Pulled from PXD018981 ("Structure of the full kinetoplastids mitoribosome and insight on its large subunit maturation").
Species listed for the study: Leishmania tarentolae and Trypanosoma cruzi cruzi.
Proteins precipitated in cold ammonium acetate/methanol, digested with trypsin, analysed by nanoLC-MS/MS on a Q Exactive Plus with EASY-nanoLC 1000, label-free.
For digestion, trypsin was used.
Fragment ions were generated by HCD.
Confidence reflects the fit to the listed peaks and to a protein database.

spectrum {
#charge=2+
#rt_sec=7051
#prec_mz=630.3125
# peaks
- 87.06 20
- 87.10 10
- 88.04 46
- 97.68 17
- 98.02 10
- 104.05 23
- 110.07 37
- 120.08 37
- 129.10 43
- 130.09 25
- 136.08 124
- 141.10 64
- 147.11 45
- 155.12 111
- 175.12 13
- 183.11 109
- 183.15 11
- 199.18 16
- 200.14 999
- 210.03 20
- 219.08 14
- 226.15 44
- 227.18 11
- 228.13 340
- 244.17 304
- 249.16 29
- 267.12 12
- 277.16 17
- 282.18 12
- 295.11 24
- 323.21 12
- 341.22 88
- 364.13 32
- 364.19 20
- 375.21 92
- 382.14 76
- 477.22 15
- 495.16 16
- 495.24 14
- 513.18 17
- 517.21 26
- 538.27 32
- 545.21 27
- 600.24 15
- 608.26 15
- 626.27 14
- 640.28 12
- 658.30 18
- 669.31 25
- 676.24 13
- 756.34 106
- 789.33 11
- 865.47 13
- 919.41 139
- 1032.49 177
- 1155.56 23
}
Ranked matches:
1) NILYSMYMPK (very high)
Modifications: none | Chemical formula: C58H90N12O15S2 | Monoisotopic mass: 1258.6090 Da | Precursor mass error: +1.1 ppm | Observed mass: 1258.610 Da
Peak identities: 147.11 is y1; 244.17 is y2; 375.21 is y3; 538.27 is y4; 669.31 is y5; 756.34 is y6; 919.41 is y7; 1032.49 is y8; 228.13 is b2; 341.22 is b3; 129.10 is y1-H2O; 130.09 is y1-NH3; 226.15 is y2-H2O; 323.21 is b3-H2O; 87.06 is a1; 200.14 is a2; 199.18 is internal IL-CO; 219.08 is internal SM; 227.18 is internal IL; 249.16 is internal LY-CO; 267.12 is internal MY-CO; 277.16 is internal LY; 295.11 is internal MY; 364.13 is internal YSM-H2O; 364.19 is internal LYS; 382.14 is internal YSM; 513.18 is internal SMYM; 545.21 is internal YSMY; 104.05 is M immonium; 136.08 is Y immonium